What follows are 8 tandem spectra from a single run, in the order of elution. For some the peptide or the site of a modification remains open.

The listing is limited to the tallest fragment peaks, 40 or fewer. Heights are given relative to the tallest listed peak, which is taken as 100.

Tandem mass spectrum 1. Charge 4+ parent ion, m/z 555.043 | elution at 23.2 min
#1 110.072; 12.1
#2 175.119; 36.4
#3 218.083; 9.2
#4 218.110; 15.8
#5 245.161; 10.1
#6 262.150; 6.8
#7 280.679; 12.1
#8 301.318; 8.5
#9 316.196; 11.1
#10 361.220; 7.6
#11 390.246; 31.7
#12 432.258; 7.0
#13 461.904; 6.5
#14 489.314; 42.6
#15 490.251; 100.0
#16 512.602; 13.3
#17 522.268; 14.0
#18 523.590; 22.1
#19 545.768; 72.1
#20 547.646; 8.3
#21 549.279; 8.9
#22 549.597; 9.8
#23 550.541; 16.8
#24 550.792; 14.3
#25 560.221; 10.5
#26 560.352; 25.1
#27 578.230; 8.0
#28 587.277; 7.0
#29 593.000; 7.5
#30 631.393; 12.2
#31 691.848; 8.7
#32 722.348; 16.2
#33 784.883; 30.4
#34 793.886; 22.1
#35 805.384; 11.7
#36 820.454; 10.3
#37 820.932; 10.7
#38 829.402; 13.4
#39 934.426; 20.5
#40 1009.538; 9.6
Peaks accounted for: 110.072 is H immonium, 245.161 is y_4^2, 280.679 is y_5^2, 316.196 is y_6^2, 390.246 is y_3, 489.314 is y_4, 550.541 is p-H2O^4, 550.792 is p-NH3^4, 560.221 is b_5-H2O, 560.352 is y_5, 578.230 is b_5, 593.000 is y_16^3, 631.393 is y_6, 691.848 is b_12-H2O^2, 784.883 is b_14-H2O^2, 793.886 is b_14^2, 820.454 is y_15^2, 829.402 is b_15^2
ID: ESSHHPLQRQLSADAAVSRK
Reliability: fairly confident
Formula: C92H153N33O31
From protein: Protein phosphatase 1 regulatory subunit 29 (Elfn2, Q68FM6)
Location: 611-630
Precursor neutral mass: 2216.143 Da

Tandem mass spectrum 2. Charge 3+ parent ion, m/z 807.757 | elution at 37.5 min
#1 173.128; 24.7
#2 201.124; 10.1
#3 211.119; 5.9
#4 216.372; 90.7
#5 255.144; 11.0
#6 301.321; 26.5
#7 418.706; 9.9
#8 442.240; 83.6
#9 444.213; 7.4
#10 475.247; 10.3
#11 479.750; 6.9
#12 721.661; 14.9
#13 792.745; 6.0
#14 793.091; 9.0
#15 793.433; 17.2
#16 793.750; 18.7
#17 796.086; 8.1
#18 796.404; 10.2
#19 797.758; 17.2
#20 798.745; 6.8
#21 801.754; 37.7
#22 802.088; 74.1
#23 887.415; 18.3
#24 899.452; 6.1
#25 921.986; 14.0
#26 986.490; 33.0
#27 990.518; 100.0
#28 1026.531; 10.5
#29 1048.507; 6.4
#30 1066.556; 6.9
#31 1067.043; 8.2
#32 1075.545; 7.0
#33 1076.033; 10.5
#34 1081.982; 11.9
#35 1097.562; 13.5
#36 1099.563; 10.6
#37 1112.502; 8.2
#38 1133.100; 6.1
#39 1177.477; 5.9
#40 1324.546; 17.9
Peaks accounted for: 211.119 is b_2-NH3, 255.144 is y_2-NH3, 418.706 is b_8^2, 442.240 is b_4, 475.247 is b_9^2, 793.433 is y_15^2, 801.754 is p-H2O^3, 802.088 is p-NH3^3, 921.986 is y_18^2, 990.518 is y_19^2, 1026.531 is y_10-NH3, 1066.556 is b_21-H2O^2, 1067.043 is b_21-NH3^2, 1075.545 is b_21^2, 1097.562 is y_21^2
ID: ARVDHGAEIITQSPSRSSVASPR
Reliability: fairly confident
Formula: C100H169N35O35
From protein: Microtubule-associated protein 2 (Map2, P20357)
Location: 1771-1793
Precursor neutral mass: 2420.249 Da

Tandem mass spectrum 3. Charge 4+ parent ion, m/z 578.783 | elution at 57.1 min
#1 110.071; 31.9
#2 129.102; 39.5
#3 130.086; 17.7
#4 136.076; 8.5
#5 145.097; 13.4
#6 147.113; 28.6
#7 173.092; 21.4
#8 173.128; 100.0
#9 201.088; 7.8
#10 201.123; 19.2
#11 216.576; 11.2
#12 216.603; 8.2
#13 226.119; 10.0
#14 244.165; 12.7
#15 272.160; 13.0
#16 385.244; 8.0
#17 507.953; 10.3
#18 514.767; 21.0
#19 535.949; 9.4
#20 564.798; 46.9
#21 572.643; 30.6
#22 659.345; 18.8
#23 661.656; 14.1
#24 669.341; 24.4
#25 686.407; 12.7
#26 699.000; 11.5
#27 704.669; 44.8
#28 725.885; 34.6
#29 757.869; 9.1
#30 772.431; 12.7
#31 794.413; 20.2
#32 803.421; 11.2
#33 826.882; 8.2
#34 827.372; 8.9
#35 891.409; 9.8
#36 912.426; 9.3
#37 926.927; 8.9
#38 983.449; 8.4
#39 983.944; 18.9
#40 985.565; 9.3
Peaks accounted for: 129.102 is y_1-H2O, 130.086 is y_1-NH3, 136.076 is Y immonium, 147.113 is y_1, 173.128 is a_2, 201.123 is b_2, 661.656 is y_16^3, 704.669 is y_17^3, 891.409 is y_14-NH3^2, 926.927 is b_15^2
ID: SIEALMEMNRRQTYEQANK
Reliability: tentative
Precursor neutral mass: 2311.103 Da
Likely also present: TGLLIAAGGGGAAK/2 at m/z 578.84, with 272.160 is b_3, 385.244 is b_4, 659.345 is y_9, 772.431 is y_10

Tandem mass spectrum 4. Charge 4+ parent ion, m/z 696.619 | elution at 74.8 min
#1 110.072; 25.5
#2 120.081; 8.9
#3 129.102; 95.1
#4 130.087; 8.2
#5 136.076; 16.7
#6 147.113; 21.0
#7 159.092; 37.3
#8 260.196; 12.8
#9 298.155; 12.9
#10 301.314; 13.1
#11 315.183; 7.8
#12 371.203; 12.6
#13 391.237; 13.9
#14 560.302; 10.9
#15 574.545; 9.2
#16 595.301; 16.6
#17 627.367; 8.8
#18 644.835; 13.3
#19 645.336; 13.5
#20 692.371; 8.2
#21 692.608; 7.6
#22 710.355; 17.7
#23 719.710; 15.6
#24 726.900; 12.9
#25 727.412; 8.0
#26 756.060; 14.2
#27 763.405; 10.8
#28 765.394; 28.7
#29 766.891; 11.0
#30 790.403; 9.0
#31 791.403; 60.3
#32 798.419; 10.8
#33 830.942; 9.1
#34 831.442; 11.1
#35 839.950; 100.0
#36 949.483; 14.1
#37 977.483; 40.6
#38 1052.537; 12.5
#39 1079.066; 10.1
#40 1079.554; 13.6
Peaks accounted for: 110.072 is H immonium, 129.102 is y_1-H2O, 130.087 is y_1-NH3, 136.076 is Y immonium, 147.113 is y_1, 159.092 is W immonium, 260.196 is y_2, 315.183 is WK internal, 391.237 is y_3, 560.302 is y_15^3, 627.367 is y_5, 645.336 is b_6-NH3, 692.371 is p-NH3^4, 719.710 is b_19^3, 726.900 is y_13^2, 763.405 is a_7, 765.394 is b_20^3, 791.403 is b_7, 798.419 is b_21^3, 830.942 is y_15-H2O^2, 831.442 is y_15-NH3^2, 839.950 is y_15^2, 949.483 is a_8, 977.483 is b_8, 1079.066 is b_19^2
ID: YRALASEWKPEIRLPSGSDHVMLK
Reliability: fairly confident
Formula: C125H199N35O35S
From protein: Neural cell adhesion molecule 1 (Ncam1, P13595)
Location: 639-662
Precursor neutral mass: 2782.447 Da

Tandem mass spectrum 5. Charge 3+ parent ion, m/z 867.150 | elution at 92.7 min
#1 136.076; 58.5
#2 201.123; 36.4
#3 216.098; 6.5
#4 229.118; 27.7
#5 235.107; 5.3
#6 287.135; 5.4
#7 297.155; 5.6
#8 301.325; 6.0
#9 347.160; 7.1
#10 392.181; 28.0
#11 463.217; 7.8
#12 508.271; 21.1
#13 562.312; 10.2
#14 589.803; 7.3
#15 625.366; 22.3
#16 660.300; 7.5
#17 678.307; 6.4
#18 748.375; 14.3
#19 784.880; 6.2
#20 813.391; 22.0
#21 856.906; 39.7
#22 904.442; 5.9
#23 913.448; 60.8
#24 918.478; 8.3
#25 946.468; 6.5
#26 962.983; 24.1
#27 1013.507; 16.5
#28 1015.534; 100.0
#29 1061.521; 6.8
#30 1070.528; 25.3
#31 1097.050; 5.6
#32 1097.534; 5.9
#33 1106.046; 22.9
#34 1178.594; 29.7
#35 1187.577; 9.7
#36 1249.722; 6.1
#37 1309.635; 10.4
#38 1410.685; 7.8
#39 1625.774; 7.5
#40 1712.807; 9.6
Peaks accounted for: 625.366 is y_11^2, 946.468 is b_9, 1249.722 is y_11
ID: VPPPPETPMPPPLPPTPDQVIVRK
Reliability: tentative
Precursor neutral mass: 2598.428 Da
Likely also present: DLYANTVLSGGTTMYPGIADRMQK/3 at m/z 868.09, with 229.118 is b_2, 392.181 is b_3, 463.217 is b_4, 562.312 is y_4, 678.307 is b_6, 748.375 is y_6, 918.478 is y_8, 1015.534 is y_9, 1178.594 is y_10, 1309.635 is y_11, 1410.685 is y_12, 1625.774 is y_15, 1712.807 is y_16

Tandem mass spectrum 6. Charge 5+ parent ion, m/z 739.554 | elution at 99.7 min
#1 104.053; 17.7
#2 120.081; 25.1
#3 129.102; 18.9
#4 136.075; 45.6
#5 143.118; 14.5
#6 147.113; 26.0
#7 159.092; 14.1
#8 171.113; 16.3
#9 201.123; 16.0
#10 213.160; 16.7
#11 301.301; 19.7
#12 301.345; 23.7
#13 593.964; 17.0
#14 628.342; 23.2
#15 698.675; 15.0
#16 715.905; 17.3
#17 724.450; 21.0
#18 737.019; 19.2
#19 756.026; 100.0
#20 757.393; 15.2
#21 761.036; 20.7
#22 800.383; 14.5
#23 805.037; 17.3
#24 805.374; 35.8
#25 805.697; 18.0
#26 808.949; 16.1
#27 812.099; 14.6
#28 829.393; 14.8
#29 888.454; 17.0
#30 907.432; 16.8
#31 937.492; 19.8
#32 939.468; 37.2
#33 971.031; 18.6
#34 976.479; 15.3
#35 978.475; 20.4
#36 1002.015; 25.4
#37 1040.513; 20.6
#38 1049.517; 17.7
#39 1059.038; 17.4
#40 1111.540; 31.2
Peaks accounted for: 104.053 is M immonium, 120.081 is F immonium, 129.102 is y_1-H2O, 147.113 is y_1, 159.092 is W immonium, 698.675 is b_21^3, 737.019 is b_22^3, 756.026 is b_23^3, 805.037 is b_24^3, 805.374 is b_24^3 iso1, 939.468 is y_8, 1040.513 is y_9, 1049.517 is b_11, 1111.540 is y_10
ID: GDRAGVLAGHDNRVSCLGVTDDGM(ox)AVATGSWDSFLK
Reliability: fairly confident
Formula: C155H245N47O54S2
From protein: Guanine nucleotide-binding protein G(I)/G(S)/G(T) subunit beta-2 (Gnb2, P62880)
Location: 302-337
Precursor neutral mass: 3692.734 Da

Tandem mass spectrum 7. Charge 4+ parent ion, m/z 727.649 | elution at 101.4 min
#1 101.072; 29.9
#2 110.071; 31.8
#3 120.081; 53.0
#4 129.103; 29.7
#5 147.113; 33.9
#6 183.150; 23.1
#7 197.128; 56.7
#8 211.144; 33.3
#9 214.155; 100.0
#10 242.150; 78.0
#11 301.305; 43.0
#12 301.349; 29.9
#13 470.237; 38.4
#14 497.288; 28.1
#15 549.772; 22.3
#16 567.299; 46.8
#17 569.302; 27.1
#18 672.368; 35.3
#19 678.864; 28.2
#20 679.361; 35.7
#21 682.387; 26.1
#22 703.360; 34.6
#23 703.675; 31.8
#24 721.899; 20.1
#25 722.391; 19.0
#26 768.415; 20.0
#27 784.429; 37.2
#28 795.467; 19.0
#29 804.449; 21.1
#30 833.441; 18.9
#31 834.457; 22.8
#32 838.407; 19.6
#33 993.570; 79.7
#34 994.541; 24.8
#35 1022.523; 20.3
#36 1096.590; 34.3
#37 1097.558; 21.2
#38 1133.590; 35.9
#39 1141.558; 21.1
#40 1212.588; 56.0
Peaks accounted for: 101.072 is a_1, 110.071 is H immonium, 129.103 is y_1-H2O, 147.113 is y_1, 183.150 is LP-CO internal, 211.144 is LP internal, 214.155 is a_2, 242.150 is b_2, 470.237 is y_4, 497.288 is y_9^2, 569.302 is y_5, 678.864 is b_12-H2O^2, 679.361 is b_12-NH3^2, 682.387 is y_6, 784.429 is b_14-NH3^2, 795.467 is y_7, 993.570 is y_9, 1096.590 is y_10
ID: QLPEGNICRHLLPLVQCPTLIVHGEK
Reliability: fairly confident
Formula: C129H215N37O35S2
From protein: Serine hydrolase BPHL (Bphl, Q8R164)
Location: 218-243
Precursor neutral mass: 2906.567 Da

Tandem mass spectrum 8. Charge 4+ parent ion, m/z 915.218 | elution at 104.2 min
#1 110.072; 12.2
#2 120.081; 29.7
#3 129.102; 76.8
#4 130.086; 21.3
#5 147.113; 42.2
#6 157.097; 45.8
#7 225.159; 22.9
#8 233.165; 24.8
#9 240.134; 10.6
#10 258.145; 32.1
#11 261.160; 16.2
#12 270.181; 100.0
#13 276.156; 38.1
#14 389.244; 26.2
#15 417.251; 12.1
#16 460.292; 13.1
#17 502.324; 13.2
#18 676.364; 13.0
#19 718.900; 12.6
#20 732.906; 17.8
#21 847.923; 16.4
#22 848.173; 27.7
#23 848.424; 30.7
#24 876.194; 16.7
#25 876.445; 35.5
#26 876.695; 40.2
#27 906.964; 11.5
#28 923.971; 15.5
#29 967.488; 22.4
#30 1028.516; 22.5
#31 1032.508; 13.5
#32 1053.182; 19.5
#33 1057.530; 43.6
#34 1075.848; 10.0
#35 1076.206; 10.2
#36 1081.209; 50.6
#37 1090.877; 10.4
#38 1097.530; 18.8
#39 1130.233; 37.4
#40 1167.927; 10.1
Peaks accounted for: 110.072 is H immonium, 120.081 is F immonium, 129.102 is a_2, 130.086 is y_1-NH3, 147.113 is y_1, 157.097 is b_2, 233.165 is LF-CO internal, 258.145 is y_2-H2O, 261.160 is LF internal, 270.181 is b_3, 276.156 is y_2, 389.244 is y_3, 417.251 is b_4, 502.324 is y_4, 676.364 is b_13^2, 732.906 is b_14^2, 847.923 is y_30^4, 848.173 is y_30^4 iso1, 848.424 is y_30^4 iso2, 876.194 is y_31^4, 876.445 is y_31^4 iso1, 876.695 is y_31^4 iso2, 923.971 is y_16^2, 967.488 is y_17^2, 1028.516 is y_27^3, 1057.530 is y_28^3, 1081.209 is y_29^3, 1097.530 is y_19^2, 1130.233 is y_30^3, 1167.927 is y_31^3
ID: GVLFASGQNLARHLMESPANEMTPTRFAEIIEK
Reliability: fairly confident
Formula: C160H257N45O49S2
From protein: Cytosol aminopeptidase (Lap3, Q9CPY7)
Location: 189-221
Precursor neutral mass: 3656.843 Da

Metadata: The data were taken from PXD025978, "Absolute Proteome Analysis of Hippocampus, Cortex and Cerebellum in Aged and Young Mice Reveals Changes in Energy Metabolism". This sample is of Mus musculus origin. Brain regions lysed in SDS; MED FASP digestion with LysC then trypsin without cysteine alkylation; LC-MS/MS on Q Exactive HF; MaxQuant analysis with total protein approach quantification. Experimental condition: strain: C57BL/10J; extract: SDS lysate, MED FASP LysC and trypsin digest. The digesting enzyme was trypsin. MS/MS on Q Exactive HF, fragmentation by HCD.